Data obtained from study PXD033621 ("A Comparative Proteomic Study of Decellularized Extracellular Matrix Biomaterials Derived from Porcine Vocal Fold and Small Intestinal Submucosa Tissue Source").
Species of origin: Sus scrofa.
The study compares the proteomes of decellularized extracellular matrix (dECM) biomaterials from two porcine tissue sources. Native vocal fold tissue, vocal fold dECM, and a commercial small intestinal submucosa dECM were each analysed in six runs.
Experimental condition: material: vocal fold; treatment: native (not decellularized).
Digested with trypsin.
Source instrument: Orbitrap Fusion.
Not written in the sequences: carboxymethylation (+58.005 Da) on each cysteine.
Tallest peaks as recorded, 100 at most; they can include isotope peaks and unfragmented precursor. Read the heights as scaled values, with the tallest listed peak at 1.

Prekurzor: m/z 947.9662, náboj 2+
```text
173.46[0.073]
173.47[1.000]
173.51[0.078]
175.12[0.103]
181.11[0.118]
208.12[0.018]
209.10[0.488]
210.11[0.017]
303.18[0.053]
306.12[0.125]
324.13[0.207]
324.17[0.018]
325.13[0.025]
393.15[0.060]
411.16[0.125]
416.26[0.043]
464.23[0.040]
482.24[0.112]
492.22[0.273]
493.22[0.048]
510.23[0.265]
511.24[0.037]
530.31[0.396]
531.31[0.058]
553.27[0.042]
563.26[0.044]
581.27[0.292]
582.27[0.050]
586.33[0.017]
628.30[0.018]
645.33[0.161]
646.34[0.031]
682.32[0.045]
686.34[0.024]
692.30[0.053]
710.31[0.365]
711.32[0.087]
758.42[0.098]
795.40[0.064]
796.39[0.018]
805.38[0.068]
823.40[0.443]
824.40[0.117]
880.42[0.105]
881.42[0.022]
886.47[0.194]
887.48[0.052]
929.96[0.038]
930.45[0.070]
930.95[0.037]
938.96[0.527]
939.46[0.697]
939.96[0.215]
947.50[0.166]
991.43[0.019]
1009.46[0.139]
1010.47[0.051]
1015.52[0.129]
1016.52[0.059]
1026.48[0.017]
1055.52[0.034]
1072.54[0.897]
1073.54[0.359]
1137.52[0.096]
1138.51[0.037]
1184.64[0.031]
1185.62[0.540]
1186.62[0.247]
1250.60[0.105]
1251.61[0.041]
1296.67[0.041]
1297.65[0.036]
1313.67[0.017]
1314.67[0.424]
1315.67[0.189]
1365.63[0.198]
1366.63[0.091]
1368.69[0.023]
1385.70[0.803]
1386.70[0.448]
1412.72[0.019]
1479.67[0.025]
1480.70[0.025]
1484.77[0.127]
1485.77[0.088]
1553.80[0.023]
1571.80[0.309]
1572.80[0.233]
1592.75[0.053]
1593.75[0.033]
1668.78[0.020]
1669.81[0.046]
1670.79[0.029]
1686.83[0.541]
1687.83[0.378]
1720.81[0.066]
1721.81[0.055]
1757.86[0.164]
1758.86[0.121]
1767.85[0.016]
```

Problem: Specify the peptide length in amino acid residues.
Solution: 17 amino acid residues.

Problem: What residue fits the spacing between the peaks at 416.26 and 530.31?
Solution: The residue mass of asparagine (N) is 114.04, which matches the gap of 114.05.

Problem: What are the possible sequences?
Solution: HADSVAELGEQIDNLQR
Probability correct: 0.99
Alternative assignments: none

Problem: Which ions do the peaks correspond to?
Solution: y9 at 1072.54 | y12 at 1385.70 | p-NH3++ at 939.46 | y15 at 1686.83 | y10 at 1185.62 | p-H2O++ at 938.96 | b2 at 209.10 | y12 13C at 1386.70 | b8 at 823.40 | y11 at 1314.67 | y4 at 530.31 | y15 13C at 1687.83 | b7 at 710.31 | y9 13C at 1073.54 | y14 at 1571.80 | b6 at 581.27 | b5-H2O at 492.22 | b5 at 510.23 | y10 13C at 1186.62 | y14 13C at 1572.80 | p-NH3++ 13C at 939.96 | b3 at 324.13 | b13 at 1365.63 | y7 at 886.47 | y11 13C at 1315.67 | y16 at 1757.86 | y5 at 645.33 | b10 at 1009.46 | y8 at 1015.52 | y13 at 1484.77 | b3-H2O at 306.12 | b4 at 411.16 | y16 13C at 1758.86 | a2 at 181.11 | b8 13C at 824.40 | a5 at 482.24 | b9 at 880.42 | b12 at 1250.60 | y1 at 175.12 | y6 at 758.42 | b11 at 1137.52 | b13 13C at 1366.63 | y13 13C at 1485.77 | b7 13C at 711.32 | b8-H2O at 805.38 | b16 at 1720.81 | a8 at 795.40 | b4-H2O at 393.15 | y8 13C at 1016.52 | y4 13C at 531.31 | b16 13C at 1721.81 | b7-H2O at 692.30 | b15 at 1592.75 | y2 at 303.18 | y7 13C at 887.48 | b10 13C at 1010.47 | b6 13C at 582.27 | b5-H2O 13C at 493.22 | y15-NH3 at 1669.81 | a7 at 682.32 | b6-H2O at 563.26 | y3 at 416.26 | a6 at 553.27 | b12 13C at 1251.61 | y11-H2O at 1296.67 | b5 13C at 511.24 | y11-NH3 at 1297.65 | y9-NH3 at 1055.52 | b15 13C at 1593.75 | y5 13C at 646.34 | b3 13C at 325.13 | b14 at 1479.67 | y14-H2O at 1553.80 | b9 13C at 881.42 | y5-NH3 at 628.30 | b2 13C at 210.11

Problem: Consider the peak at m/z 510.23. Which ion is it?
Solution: What appears at m/z 510.23 is b5, namely the first 5 residues (HADSV), charge 1+.